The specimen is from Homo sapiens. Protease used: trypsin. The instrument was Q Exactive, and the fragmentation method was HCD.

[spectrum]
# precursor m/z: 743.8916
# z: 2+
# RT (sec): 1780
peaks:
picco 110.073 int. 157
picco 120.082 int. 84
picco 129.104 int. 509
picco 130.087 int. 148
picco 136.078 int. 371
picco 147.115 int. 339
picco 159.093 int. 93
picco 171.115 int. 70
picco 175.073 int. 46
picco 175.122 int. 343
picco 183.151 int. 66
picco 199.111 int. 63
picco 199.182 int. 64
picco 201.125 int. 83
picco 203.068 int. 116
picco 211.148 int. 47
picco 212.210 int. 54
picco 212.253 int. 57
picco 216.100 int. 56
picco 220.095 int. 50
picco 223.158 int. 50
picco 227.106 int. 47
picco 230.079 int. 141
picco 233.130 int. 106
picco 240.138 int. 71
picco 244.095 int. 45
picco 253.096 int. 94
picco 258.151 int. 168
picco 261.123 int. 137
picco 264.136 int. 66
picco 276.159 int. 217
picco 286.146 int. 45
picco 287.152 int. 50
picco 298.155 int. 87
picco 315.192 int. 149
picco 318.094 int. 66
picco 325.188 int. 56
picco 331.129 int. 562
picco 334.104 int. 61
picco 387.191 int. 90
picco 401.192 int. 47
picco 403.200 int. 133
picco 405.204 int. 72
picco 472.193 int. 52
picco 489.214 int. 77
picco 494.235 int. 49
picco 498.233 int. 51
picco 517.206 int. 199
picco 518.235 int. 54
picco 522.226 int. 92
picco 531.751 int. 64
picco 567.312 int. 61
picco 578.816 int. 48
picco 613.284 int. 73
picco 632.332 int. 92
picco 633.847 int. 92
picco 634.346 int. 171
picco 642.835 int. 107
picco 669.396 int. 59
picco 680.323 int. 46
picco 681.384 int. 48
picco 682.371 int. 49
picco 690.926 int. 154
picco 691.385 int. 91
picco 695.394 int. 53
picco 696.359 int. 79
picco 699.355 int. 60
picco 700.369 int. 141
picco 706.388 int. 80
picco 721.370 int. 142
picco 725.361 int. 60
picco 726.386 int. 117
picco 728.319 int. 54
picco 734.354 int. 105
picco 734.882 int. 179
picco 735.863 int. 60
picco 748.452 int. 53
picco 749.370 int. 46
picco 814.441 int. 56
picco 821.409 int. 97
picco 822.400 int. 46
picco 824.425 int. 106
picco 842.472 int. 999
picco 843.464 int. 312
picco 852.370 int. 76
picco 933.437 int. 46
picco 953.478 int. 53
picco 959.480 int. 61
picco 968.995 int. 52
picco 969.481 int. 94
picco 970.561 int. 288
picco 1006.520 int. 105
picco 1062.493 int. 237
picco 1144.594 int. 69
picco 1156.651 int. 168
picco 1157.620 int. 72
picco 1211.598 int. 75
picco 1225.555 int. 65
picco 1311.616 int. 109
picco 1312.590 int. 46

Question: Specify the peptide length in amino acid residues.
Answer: It has 12 residues.

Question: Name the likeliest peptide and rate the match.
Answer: SDQWKPLNLEEK (0.99)

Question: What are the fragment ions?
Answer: 842.47: y7; 331.13: b3; 129.10: y1-18; 147.12: y1; 970.56: y8; 276.16: y2; 517.21: b4; 734.88: precursor-18^2; 634.35: y10-17^2; 258.15: y2-18; 1156.65: y9; 130.09: y1-17; 700.37: y11^2; 203.07: b2; 969.48: b8; 159.09: imm W; 632.33: y5; 633.85: y10-18^2; 387.19: y3-18; 696.36: int. PLNLEE; 489.21: a4; 1211.60: b10; 405.20: y3; 325.19: int. PLN; 578.82: y9^2; 175.07: a2

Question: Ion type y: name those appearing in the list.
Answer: y1, y2, y3, y5, y7, y8, y9 and y11.

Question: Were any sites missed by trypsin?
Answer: There are none.

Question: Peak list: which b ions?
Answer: b2, b3, b4, b8 and b10.